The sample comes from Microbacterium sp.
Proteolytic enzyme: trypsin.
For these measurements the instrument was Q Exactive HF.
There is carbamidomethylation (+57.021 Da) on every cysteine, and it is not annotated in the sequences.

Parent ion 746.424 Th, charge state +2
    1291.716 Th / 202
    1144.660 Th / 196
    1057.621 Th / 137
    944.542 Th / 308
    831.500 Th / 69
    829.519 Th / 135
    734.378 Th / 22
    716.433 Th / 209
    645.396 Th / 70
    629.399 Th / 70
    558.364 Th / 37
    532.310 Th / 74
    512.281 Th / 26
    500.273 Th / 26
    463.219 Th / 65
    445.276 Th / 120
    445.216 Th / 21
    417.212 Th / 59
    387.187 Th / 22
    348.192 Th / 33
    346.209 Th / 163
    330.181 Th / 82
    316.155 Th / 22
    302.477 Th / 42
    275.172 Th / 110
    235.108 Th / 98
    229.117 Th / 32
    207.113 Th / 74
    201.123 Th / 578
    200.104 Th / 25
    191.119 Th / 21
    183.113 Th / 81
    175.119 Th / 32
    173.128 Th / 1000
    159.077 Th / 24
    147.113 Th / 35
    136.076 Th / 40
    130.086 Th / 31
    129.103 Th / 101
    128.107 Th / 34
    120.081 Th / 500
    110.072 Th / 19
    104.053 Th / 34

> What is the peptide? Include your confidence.
TVFSLDLSALVAGAK
Conf.: near certain, 99%

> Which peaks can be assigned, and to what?
immonium F: 120.081
y1-H2O: 129.103
y1-NH3: 130.086
y1: 147.113
int SA: 159.077
a2: 173.128
b2-H2O: 183.113
int AGA: 200.104
b2: 201.123
int FS-CO: 207.113
int LD: 229.117
int FS: 235.108
y3: 275.172
b3-H2O: 330.181
y4: 346.209
b3: 348.192
int DLSA: 387.187
b4-H2O: 417.212
y5: 445.276
int FSLD: 463.219
y6: 558.364
y7: 629.399
y8: 716.433
y9: 829.519
y10: 944.542
y11: 1057.621
y12: 1144.660
y13: 1291.716